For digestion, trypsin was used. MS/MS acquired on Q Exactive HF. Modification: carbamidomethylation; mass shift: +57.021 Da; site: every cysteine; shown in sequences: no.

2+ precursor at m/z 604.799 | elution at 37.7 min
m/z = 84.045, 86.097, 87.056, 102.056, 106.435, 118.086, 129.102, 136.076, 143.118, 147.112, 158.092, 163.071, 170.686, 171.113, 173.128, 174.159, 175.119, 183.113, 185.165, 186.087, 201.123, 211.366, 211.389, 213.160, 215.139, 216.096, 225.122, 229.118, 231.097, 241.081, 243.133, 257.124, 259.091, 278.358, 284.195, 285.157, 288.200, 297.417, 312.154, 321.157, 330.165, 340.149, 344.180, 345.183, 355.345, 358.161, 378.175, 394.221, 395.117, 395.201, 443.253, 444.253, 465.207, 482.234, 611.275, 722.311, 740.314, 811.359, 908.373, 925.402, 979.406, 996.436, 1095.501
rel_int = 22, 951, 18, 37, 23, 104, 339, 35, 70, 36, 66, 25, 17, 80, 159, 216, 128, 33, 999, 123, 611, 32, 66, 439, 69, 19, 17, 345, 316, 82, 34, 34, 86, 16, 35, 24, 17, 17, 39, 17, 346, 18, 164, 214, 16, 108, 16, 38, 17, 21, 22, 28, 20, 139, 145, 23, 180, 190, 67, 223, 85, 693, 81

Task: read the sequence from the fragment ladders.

Precursor record: m/z 604.799 | charge 2+ | neutral mass 1207.583 Da.

We read the y series from the C-terminus, starting from water plus a proton (19.018):
y1 175.119: +156.101 = R
y3 395.201: +220.082 = a mass that would fit G + Y
y4 482.234: +87.033 = S
y5 611.275: +129.041 = E
y6 740.314: +129.039 = E
y7 811.359: +71.045 = A
y8 925.402: +114.043 = N
y9 996.436: +71.034 = A
y10 1095.501: +99.065 = V
Remaining mass between the last y ion and MH+: 113.09 = L/I

b ions: N-terminus first, starting mass one proton (1.007):
b2 213.160: +212.153 = a mass that would fit L/I + V
b3 284.195: +71.035 = A

From these steps alone: LVANAEES{220.082}R. Read L as L or I.

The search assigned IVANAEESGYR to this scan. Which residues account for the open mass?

220.082: GY, 220.085 by calculation
Whole peptide: calculated 1207.583 Da, measured 1207.583.

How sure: 99%
What each peak is: 185.165 a2; 86.097 imm(L/I); 996.436 y9; 213.160 b2; 231.097 internal EE-CO; 925.402 y8; 811.359 y7; 740.314 y6; 611.275 y5; 482.234 y4; 175.119 y1; 186.087 internal AN; 259.091 internal EE; 979.406 y9-NH3; 241.081 internal EE-H2O; 1095.501 y10; 171.113 internal VA; 143.118 internal VA-CO; 908.373 y8-NH3; 158.092 y1-NH3; 102.056 imm(E); 284.195 b3; 136.076 imm(Y); 257.124 internal ANA; 285.157 internal VAN; 722.311 y6-H2O; 84.045 imm(E-H2O); 395.201 y3; 465.207 y4-NH3; 87.056 imm(N); 321.157 y2-NH3; 378.175 y3-NH3